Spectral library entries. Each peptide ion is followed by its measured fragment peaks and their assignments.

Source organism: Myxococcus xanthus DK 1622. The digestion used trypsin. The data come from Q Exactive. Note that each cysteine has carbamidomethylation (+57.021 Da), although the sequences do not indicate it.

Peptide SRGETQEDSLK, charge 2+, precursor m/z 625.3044
87.056/2
87.100/2
88.040/3 (imm D)
101.072/2 (imm Q)
102.055/10 (imm E)
129.102/56 (y1-H2O+)
130.077/2
130.086/54 (y1-NH3+)
147.113/100 (y1+)
173.129/8
181.060/2
185.054/2
199.071/7
216.098/17
226.082/9
227.066/3 (int(ED-H2O))
227.114/17 (b2-NH3+)
242.185/3 (y2-H2O+)
244.093/18
244.140/10 (b2+)
245.075/3 (int(ED))
260.197/26 (y2+)
265.636/2
272.171/12
330.158/3 (b6++)
347.229/44 (y3+)
394.681/3 (b7++)
430.206/11 (b4+)
432.204/12
434.679/2
452.195/10 (b8++)
462.255/16 (y4+)
462.313/2
478.191/2
486.706/7 (b9-H2O++)
487.197/6 (b9-NH3++)
495.708/14 (b9++)
503.240/13
529.251/2
531.254/7 (b5+)
591.298/6 (y5+)
607.791/3
616.299/19 (prec-H2O++)
632.284/12
659.306/15 (b6+)
719.353/3 (y6+)
760.358/6 (a7+)
788.351/16 (b7+)
792.318/12
820.399/8 (y7+)
831.396/2
903.380/59 (b8+)
906.350/19
962.418/2 (a9+)
972.399/16 (b9-H2O+)
990.410/46 (b9+)
1006.465/15 (y9+)
1007.399/25
1075.503/29 (a10+)
1085.490/2 (b10-H2O+)
1103.495/41 (b10+)
1120.530/2
1121.502/6
1146.425/3
Confidence: near certain

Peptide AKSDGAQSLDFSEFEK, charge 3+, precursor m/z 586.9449
129.066/11
129.102/75 (y1-H2O+)
130.066/7 (y2-NH3++)
130.086/17 (y1-NH3+)
136.076/98
147.113/30 (y1+)
157.134/100
159.092/13
169.134/8
171.112/15
173.129/24
175.119/26
183.113/10 (b2-NH3+)
185.129/39
185.165/18
187.144/13
198.088/8
200.139/57 (b2+)
201.124/18
213.160/8
215.139/11
217.082/10
218.150/9
228.134/17
231.114/8
235.107/18
249.160/8
251.635/8
258.145/11 (y2-H2O+)
265.118/22
276.157/10 (y2+)
277.119/8
286.141/8
293.113/16
299.172/8
316.129/8
357.178/12
364.151/10 (int(FSE))
381.213/25
387.167/10
423.225/26 (y3+)
456.246/9
479.190/13
488.218/8
510.261/13
530.255/16 (b6+)
547.291/17
552.268/13 (y4+)
639.298/30 (y5+)
648.349/11
658.318/10 (b7+)
696.335/39
727.334/14 (b8-H2O+)
745.348/18 (b8+)
747.422/12
786.366/30 (y6+)
807.370/8
825.377/31
876.464/14
901.392/48 (y7+)
947.500/44
961.439/10
988.440/49
1101.515/12 (y9+)
Confidence: near certain

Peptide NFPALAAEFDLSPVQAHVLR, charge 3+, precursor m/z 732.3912
157.134/11
169.097/52
169.133/14
173.128/9
175.087/17
175.119/21 (y1+)
185.129/16
187.144/16
197.128/12
200.103/17
201.087/11
201.123/14
211.144/11
215.139/12
217.098/25
217.137/31
230.114/15
234.124/100 (a2+)
240.134/9
244.165/31
245.132/10
258.145/9
262.119/19 (b2+)
272.125/10 (int(AAE))
276.155/14
277.118/12
282.182/36 (int(PAL))
288.204/12 (y2+)
313.188/9
319.162/12
325.187/10 (int(PVQ))
325.224/10
353.219/28 (int(PALA))
359.171/9 (b3+)
387.186/13
424.256/12 (int(PALAA))
460.278/22 (y8++)
503.794/9 (y9++)
524.330/16 (y4+)
534.237/17
553.299/17 (int(PALAAE))
595.369/17 (y5+)
664.334/9
681.308/37
723.426/23 (y6+)
794.393/48
815.389/23
822.494/10 (y7+)
874.455/11
907.477/30
919.547/96 (y8+)
957.484/20
968.026/13
975.500/20
1006.581/49 (y9+)
1018.516/13
1035.539/13
1106.578/24
1119.664/17 (y10+)
1234.690/22 (y11+)
1381.761/18 (y12+)
1510.805/12 (y13+)
1581.842/9 (y14+)
1582.849/10 (y14+ isotope)
Confidence: near certain

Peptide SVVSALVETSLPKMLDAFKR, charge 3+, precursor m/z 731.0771
157.134/3 (int(AL-CO))
159.113/100 (a2+)
169.097/6 (b2-H2O+)
169.134/6
173.128/3 (int(SL-CO))
175.119/14 (y1+)
185.129/3 (int(AL))
185.165/4 (int(LV-CO))
187.108/74 (b2+)
197.128/3
199.181/2
201.123/4 (int(SL))
213.160/3 (int(LV))
226.155/4 (int(PK))
229.118/4 (int(VE))
240.134/9 (int(VSA-H2O))
241.156/5
258.144/7 (int(VSA))
268.164/5 (b3-H2O+)
272.161/12 (int(SAL))
286.177/11 (b3+)
309.156/4
327.167/6
343.234/5
355.198/4 (b4-H2O+)
371.229/11 (int(VSAL))
373.208/3 (b4+)
408.224/3
424.259/3
426.236/5 (b5-H2O+)
440.251/2
500.272/3
503.286/2
512.272/3
521.319/16 (y4+)
539.319/3 (b6-H2O+)
553.316/10 (y9++)
579.355/5
580.354/6
636.345/3 (y5+)
652.324/2
653.375/3 (y11++)
703.894/8 (y12++)
717.415/3
749.433/4 (y6+)
768.417/14 (y13++)
817.951/19 (y14++)
874.492/19 (y15++)
880.480/5 (y7+)
910.009/14 (y16++)
913.533/12
953.527/32 (y17++)
994.057/3 (y18-H2O++)
994.545/3 (y18-NH3++)
1003.061/22 (y18++)
1105.619/53 (y9+)
1131.590/4
1218.701/7 (y10+)
1305.738/5 (y11+)
1306.734/5 (y11+ isotope)
1406.786/6 (y12+)
1535.819/10 (y13+)
1634.886/3 (y14+)
1635.920/3
Confidence: near certain